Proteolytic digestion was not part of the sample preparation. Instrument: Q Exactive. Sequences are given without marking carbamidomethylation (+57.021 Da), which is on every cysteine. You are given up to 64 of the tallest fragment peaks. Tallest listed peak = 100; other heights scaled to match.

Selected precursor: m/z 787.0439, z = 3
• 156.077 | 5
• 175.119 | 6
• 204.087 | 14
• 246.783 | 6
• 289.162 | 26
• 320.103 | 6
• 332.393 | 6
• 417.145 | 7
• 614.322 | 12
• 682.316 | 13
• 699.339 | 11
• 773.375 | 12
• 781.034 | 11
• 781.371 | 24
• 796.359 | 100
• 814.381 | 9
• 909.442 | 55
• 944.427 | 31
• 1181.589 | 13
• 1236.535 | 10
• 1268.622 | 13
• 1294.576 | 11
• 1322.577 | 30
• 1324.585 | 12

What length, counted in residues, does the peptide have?
Its length is 21 residues.

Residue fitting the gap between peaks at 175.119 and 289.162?
Between the peaks lies a gap of 114.043, matching asparagine (N), for which the residue mass is 114.043.

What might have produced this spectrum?
GVEAARDNMFSGSKINYTENR
Assignment confidence: very strong
Close rivals: none in contention

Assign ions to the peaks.
175.119 → y1
289.162 → y2
682.316 → y5
796.359 → y6
909.442 → y7
1181.589 → y10
1268.622 → y11
699.339 → b7
944.427 → b9
1322.577 → b13
773.375 → b15-H2O^2
1294.576 → a13
781.034 → precursor-H2O^3
781.371 → precursor-NH3^3

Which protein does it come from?
Glucose-6-phosphate isomerase (Gpi, P06745, Mus musculus), residues 76 to 96.

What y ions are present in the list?
y1, y2, y5, y6, y7, y10 and y11.

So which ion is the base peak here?
m/z 796.359: y6, the last 6 residues (NYTENR), charge 1+.